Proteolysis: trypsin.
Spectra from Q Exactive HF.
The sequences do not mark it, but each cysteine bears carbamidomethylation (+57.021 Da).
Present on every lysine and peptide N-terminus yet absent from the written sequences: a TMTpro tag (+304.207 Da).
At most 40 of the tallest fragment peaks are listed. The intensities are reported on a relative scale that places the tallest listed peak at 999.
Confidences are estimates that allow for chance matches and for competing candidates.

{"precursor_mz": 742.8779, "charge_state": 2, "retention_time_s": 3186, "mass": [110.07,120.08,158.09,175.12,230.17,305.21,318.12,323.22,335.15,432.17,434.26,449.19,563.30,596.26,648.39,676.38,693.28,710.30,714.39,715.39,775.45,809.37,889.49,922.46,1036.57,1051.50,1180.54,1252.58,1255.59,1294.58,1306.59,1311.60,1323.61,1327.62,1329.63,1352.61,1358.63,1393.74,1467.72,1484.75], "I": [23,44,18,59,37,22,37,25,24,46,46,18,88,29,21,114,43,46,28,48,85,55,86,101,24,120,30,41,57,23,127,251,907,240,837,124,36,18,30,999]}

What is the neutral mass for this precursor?
1483.741 Da; that is (m/z − 1.00728) times 2.

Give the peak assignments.
175.12 [y1], 335.15 [y2], 449.19 [y3], 596.26 [y4], 710.30 [y5], 809.37 [y6], 922.46 [y7], 1051.50 [y8], 434.26 [b1], 563.30 [b2], 676.38 [b3], 775.45 [b4], 889.49 [b5], 1036.57 [b6], 158.09 [y1-NH3], 318.12 [y2-NH3], 432.17 [y3-NH3], 693.28 [y5-NH3], 648.39 [a3], 1484.75 [parent], 120.08 [immonium F], 305.21 [whole tag]

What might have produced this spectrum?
{"EEIVNFNCR": "very strong"}